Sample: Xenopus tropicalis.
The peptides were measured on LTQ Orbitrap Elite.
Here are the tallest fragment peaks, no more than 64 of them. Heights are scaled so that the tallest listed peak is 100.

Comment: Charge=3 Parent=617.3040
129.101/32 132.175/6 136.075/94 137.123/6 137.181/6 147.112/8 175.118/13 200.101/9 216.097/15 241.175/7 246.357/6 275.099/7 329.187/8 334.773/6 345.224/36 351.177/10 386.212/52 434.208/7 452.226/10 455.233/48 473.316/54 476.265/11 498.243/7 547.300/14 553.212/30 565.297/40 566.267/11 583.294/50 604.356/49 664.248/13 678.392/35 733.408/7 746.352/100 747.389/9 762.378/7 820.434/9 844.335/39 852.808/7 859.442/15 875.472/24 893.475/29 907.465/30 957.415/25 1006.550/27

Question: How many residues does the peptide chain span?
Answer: A total of 15 residues.

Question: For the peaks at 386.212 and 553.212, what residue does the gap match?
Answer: Subtraction gives 167.000, which matches the residue mass of serine (S) with phosphorylation (166.998).

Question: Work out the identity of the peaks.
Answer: 175.118 = y1 +R, 386.212 = y3 +PN, 553.212 = y4 +S(+79.97), 844.335 = y6 +YQ, 957.415 = y7 +L, 351.177 = b3 +VNH, 452.226 = b4 +T, 565.297 = b5 +I, 678.392 = b6 +L, 893.475 = b8 +SQ, 1006.550 = b9 +L, 455.233 = y4-H3PO4, 583.294 = y5-H3PO4, 664.248 = y5-NH3, 746.352 = y6-H3PO4, 859.442 = y7-H3PO4, 434.208 = b4-H2O, 547.300 = b5-H2O, 875.472 = b8-H2O, 216.097 = int SQ, 329.187 = int LSQ, 136.075 = imm Y

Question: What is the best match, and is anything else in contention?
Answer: {"VNHTILSQLYQS(+79.97)PNR": 0.99}

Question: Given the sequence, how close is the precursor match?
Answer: The expected m/z is 617.3034, making the error +1.0 ppm.

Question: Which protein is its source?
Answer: ELAV-like protein 2 (elavl2, Q28GD4), residues 238 to 252.